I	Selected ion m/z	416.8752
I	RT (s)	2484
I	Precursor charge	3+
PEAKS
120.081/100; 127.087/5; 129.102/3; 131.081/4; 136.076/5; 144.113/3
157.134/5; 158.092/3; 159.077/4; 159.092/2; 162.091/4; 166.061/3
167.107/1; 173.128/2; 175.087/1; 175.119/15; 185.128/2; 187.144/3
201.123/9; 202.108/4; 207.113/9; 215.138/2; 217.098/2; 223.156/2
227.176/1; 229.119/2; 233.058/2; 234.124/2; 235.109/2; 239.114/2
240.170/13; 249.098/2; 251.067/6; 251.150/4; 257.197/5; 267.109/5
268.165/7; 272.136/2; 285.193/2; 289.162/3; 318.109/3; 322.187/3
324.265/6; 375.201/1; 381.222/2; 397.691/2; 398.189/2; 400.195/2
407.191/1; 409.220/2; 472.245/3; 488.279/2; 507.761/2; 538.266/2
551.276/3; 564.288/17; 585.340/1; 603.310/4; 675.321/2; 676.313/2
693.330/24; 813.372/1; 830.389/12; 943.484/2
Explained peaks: immonium F (120.081) | int SA-CO (131.081) | int AL-CO (157.134) | y1-NH3+ (158.092) | int SA (159.077) | y1+ (175.119) | int AL (185.128) | a2+ (207.113) | b2-H2O+ (217.098) | int LH-CO (223.156) | b2+ (235.109) | int HE-CO (239.114) | int HE-H2O (249.098) | int LH (251.150) | int HE (267.109) | y2-NH3+ (272.136) | y2+ (289.162) | int ALH (322.187) | y3-NH3+ (400.195) | y6-NH3++ (407.191) | int SALH (409.220) | y7++ (472.245) | y8++ (507.761) | y9++ (551.276) | y4+ (564.288) | y5-H2O+ (675.321) | y5-NH3+ (676.313) | y5+ (693.330) | y6-NH3+ (813.372) | y6+ (830.389) | y7+ (943.484)
ID: FSALHEFQNR
Conf.: very high
Precursor error: -0.8 ppm; Bonds covered: 8 of 9; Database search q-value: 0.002; From protein: Glycogen [starch] synthase (PTSG_03493, F2U5S0); Protein's organism: Salpingoeca rosetta; Precursor neutral mass: 1247.604 Da

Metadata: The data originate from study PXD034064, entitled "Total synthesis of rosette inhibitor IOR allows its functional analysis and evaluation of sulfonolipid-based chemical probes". Digestion protease: trypsin.